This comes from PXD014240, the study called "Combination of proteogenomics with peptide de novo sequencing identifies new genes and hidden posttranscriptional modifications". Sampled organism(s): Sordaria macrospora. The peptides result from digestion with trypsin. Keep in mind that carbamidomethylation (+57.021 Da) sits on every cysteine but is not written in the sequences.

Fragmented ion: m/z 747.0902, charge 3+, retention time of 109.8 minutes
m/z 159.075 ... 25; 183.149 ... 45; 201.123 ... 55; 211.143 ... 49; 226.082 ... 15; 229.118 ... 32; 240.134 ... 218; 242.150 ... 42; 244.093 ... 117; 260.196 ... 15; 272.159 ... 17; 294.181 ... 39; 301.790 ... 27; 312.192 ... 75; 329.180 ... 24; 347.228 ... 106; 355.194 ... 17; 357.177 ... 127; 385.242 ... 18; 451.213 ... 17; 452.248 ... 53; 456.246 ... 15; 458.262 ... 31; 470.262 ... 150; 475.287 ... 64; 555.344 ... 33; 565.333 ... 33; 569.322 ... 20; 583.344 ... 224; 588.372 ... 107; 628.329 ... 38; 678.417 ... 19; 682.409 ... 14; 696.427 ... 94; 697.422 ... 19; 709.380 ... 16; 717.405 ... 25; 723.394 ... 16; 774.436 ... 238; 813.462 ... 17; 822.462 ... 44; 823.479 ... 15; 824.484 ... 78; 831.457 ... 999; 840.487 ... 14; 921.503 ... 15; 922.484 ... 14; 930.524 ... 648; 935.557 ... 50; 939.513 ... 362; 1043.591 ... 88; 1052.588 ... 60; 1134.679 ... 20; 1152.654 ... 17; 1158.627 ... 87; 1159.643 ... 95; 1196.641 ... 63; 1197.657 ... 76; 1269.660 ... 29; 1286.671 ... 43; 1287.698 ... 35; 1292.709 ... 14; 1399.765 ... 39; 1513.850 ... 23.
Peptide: GTVPLTSALLQDIVGGELQSLK [99%]
Mods: none
Chemical formula: C99H171N25O33
Calculated mass: 2238.2471 Da
Share of listed intensity explained: 74%
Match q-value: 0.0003
Species: Sordaria macrospora
Neutral mass: 2238.249 Da
Specificity: one end was not made by the enzyme
Peak assignments: b2+ 159.075; int. PL-CO 183.149; int. TV 201.123; int. PL 211.143; int. DI 229.118; b3-H2O+ 240.134; int. LQ 242.150; int. QD 244.093; y2+ 260.196; int. SAL 272.159; int. PLT-H2O 294.181; int. PLT 312.192; int. LQS 329.180; y3+ 347.228; b4+ 355.194; int. LQD 357.177; int. SALL 385.242; int. QDIV 456.246; y4-NH3+ 458.262; y4+ 475.287; b6+ 569.322; int. PLTSAL 583.344; y5+ 588.372; b8-H2O+ 709.380; y6+ 717.405; y7+ 774.436; y8-H2O+ 813.462; b9-H2O+ 822.462; y8+ 831.457; b9+ 840.487; y9+ 930.524; b10-H2O+ 935.557; y10+ 1043.591; y11+ 1158.627; b12+ 1196.641; y12-NH3+ 1269.660; y12+ 1286.671; b13-NH3+ 1292.709; y13+ 1399.765